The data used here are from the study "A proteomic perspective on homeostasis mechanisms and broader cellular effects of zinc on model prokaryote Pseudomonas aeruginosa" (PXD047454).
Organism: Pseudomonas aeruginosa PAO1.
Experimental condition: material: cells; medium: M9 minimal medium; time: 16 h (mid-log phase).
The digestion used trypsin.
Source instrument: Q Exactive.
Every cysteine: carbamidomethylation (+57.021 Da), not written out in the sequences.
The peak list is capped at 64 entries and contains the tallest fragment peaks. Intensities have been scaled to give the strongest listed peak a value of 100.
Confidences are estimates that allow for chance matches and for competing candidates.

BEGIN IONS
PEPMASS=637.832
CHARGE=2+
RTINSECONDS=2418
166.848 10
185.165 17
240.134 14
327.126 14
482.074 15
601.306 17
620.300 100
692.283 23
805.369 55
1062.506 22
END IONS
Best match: VIEKLDSDEAR
Estimated probability: 0.90
Other possibilities: none found
Monoisotopic mass: 1273.6514 Da | Backbone bonds with an ion: 3 of 10 | Organism: Pseudomonas aeruginosa | Measured neutral mass: 1273.649 Da
Matched peaks:
ion	m/z
a2	185.165
y6	692.283
y7	805.369
y9	1062.506